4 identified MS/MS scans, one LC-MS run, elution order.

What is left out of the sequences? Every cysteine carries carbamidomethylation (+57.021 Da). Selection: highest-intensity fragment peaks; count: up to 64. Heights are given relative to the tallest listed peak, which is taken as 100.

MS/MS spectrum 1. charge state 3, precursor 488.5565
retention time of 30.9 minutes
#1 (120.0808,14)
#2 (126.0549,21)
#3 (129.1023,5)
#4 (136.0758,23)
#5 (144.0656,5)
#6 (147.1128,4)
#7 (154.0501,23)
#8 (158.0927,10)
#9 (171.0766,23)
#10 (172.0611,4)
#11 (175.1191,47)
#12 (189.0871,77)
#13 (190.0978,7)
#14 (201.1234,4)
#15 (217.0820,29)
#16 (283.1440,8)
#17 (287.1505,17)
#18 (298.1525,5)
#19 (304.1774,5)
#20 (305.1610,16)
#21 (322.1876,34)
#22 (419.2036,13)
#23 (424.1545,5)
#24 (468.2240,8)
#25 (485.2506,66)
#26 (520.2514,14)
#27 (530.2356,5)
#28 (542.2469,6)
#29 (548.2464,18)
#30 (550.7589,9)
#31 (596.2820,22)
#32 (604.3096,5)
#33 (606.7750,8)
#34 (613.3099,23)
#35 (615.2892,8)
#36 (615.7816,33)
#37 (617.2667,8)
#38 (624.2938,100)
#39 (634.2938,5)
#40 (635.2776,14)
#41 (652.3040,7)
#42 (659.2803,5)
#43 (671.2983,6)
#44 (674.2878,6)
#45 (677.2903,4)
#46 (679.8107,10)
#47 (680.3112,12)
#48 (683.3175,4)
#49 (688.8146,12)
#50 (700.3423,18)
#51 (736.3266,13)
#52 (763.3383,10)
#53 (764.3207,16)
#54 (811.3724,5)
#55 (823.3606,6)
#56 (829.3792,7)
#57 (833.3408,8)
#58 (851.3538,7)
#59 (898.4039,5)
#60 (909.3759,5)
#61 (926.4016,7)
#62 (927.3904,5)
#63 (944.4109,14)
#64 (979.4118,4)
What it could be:
1) SEFRDESQYFR 99%
Formula: C64H90N18O22
Monoisotopic mass: 1462.6477 Da
Protein: Phosphatidylinositol 3,4,5-trisphosphate-dependent Rac exchanger 1 protein (PREX1, Q8TCU6)
Ions assigned: 120.0808 F immonium, 136.0758 Y immonium, 158.0927 y1-NH3+, 175.1191 y1+, 189.0871 a2+, 217.0820 b2+, 304.1774 y2-H2O+, 305.1610 y2-NH3+, 322.1876 y2+, 419.2036 internal FRD, 468.2240 y3-NH3+, 485.2506 y3+, 520.2514 b4+, 542.2469 y8-NH3++, 548.2464 internal EFRD, 550.7589 y8++, 596.2820 y4-NH3+, 613.3099 y4+, 615.2892 y9-H2O++, 615.7816 y9-NH3++, 617.2667 b5-H2O+, 624.2938 y9++, 635.2776 b5+, 679.8107 y10-H2O++, 680.3112 y10-H2O++ M+1, 683.3175 y5-NH3+, 688.8146 y10++, 700.3423 y5+, 736.3266 a6+, 764.3207 b6+, 811.3724 y6-H2O+, 823.3606 a7+, 829.3792 y6+, 833.3408 b7-H2O+, 851.3538 b7+, 926.4016 y7-H2O+, 927.3904 y7-NH3+, 944.4109 y7+, 979.4118 b8+

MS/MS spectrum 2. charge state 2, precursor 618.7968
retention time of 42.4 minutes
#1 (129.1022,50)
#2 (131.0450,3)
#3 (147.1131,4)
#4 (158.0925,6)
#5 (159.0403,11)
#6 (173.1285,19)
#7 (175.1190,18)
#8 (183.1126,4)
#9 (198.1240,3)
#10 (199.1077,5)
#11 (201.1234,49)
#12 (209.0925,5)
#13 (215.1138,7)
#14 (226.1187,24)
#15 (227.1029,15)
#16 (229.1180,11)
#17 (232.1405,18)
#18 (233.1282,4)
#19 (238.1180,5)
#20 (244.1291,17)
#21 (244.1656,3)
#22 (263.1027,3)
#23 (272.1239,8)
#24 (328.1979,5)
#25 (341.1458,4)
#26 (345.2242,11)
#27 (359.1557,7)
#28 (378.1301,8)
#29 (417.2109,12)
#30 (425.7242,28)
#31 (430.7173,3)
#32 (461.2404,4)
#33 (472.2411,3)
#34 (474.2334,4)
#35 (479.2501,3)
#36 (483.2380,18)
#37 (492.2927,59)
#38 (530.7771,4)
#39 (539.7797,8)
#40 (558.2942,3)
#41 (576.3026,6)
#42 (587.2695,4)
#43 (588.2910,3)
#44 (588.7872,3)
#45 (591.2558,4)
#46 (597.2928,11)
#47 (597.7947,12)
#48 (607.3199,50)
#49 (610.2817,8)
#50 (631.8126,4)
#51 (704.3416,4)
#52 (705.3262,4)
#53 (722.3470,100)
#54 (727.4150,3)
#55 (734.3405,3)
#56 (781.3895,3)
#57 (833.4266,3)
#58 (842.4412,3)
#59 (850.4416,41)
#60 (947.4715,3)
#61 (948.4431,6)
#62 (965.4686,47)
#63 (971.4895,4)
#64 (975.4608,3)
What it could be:
1) (+43.01)-DLDKDDFLGR 99%
Formula: C52H81N15O20
Monoisotopic mass: 1235.5782 Da
Protein: Extended synaptotagmin-1 (ESYT1, Q9BSJ8)
Ions assigned: 131.0450 a1+, 158.0925 y1-NH3+, 159.0403 b1+, 175.1190 y1+, 201.1234 internal LD-CO, 215.1138 y2-NH3+, 229.1180 internal LD, 232.1405 y2+, 244.1291 a2+, 263.1027 internal DF, 272.1239 b2+, 328.1979 y3-NH3+, 345.2242 y3+, 359.1557 a3+, 378.1301 internal DDF, 417.2109 y7-NH3++, 425.7242 y7++, 472.2411 internal LDKD, 474.2334 y8-H2O++, 483.2380 y8++, 492.2927 y4+, 530.7771 y9-H2O++, 539.7797 y9++, 607.3199 y5+, 610.2817 parent-NH3++, 704.3416 y6-H2O+, 705.3262 y6-NH3+, 722.3470 y6+, 850.4416 y7+, 948.4431 y8-NH3+, 965.4686 y8+

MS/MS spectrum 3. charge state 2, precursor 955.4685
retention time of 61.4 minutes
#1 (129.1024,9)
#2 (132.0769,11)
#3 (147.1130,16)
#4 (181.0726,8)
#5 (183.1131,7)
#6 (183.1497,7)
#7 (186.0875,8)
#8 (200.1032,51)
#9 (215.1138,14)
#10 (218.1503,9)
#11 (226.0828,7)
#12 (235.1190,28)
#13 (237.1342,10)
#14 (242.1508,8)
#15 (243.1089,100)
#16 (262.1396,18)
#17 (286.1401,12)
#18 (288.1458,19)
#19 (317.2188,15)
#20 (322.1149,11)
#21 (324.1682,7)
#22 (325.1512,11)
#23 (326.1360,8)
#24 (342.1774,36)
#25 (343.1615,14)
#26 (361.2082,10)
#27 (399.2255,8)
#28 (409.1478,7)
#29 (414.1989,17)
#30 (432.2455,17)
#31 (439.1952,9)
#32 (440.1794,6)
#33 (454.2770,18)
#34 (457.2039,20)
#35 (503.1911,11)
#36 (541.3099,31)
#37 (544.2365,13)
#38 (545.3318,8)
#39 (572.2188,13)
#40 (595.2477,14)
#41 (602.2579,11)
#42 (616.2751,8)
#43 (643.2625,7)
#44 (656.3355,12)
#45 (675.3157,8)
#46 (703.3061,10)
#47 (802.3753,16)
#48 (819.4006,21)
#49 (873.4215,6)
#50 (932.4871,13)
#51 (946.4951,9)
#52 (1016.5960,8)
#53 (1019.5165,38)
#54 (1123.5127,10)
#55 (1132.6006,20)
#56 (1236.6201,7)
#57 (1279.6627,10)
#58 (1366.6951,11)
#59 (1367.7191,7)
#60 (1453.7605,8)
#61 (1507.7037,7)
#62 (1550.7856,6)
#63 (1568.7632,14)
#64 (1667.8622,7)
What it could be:
1) (+43.01)-AQVDSSFLSLYDSHVAK 99%
Formula: C84H128N22O29
Monoisotopic mass: 1908.9218 Da
Protein: Armadillo repeat-containing protein 10 (ARMC10, Q8N2F6)
Ions assigned: 129.1024 y1-H2O+, 147.1130 y1+, 215.1138 a2+, 218.1503 y2+, 226.0828 b2-NH3+, 237.1342 internal HV, 243.1089 b2+, 317.2188 y3+, 324.1682 b3-H2O+, 325.1512 b3-NH3+, 342.1774 b3+, 343.1615 internal QVD, 439.1952 b4-H2O+, 440.1794 b4-NH3+, 454.2770 y4+, 457.2039 b4+, 503.1911 internal YDSH, 541.3099 y5+, 544.2365 b5+, 656.3355 y6+, 802.3753 y7-NH3+, 819.4006 y7+, 932.4871 y8+, 1019.5165 y9+, 1132.6006 y10+, 1279.6627 y11+, 1366.6951 y12+, 1568.7632 y14+

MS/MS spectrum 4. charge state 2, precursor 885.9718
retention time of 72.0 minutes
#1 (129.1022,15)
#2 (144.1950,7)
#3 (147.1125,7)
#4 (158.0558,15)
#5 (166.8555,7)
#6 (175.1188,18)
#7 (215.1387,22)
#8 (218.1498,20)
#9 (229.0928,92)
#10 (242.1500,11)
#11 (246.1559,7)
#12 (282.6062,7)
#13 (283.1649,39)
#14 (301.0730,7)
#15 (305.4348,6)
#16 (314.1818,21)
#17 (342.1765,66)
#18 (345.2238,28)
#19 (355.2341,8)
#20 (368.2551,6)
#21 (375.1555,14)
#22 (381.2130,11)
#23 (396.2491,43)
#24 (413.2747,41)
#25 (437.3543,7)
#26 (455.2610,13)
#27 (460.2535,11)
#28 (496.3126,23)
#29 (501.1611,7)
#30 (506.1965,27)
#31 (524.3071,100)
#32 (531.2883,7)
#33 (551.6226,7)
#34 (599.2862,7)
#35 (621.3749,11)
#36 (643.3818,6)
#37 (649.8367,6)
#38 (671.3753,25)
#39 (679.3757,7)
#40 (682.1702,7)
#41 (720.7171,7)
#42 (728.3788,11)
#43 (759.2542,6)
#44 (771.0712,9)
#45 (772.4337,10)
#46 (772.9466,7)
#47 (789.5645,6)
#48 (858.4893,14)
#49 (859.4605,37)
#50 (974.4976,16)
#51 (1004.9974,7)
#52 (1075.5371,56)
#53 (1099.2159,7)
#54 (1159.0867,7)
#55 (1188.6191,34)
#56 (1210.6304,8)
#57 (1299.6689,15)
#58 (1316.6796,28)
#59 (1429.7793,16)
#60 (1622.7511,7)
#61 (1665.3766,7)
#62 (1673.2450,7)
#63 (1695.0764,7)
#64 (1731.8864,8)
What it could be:
1) (+43.01)-NALLQLTDSQIADVAR 99%
Formula: C74H127N23O27
Monoisotopic mass: 1769.9272 Da
Protein: U5 small nuclear ribonucleoprotein 200 kDa helicase (SNRNP200, O75643)
Ions assigned: 158.0558 b1+, 175.1188 y1+, 215.1387 internal LT, 229.0928 b2+, 242.1500 internal LQ, 246.1559 y2+, 314.1818 a3+, 342.1765 b3+, 345.2238 y3+, 355.2341 internal LLQ, 455.2610 b4+, 460.2535 y4+, 531.2883 y5+, 649.8367 y12-H2O++, 679.3757 b6-NH3+, 772.4337 y7+, 859.4605 y8+, 974.4976 y9+, 1075.5371 y10+, 1188.6191 y11+, 1316.6796 y12+

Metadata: Organism(s): Homo sapiens. Sample conditions: clinical group: histologically normal; time: adult; material: monocytes; extract: basic reversed-phase peptide fractionation; method: basic reversed-phase fractionation, LTQ Orbitrap Elite; fraction: 26. enzyme=trypsin. Note that fragmentation was by HCD.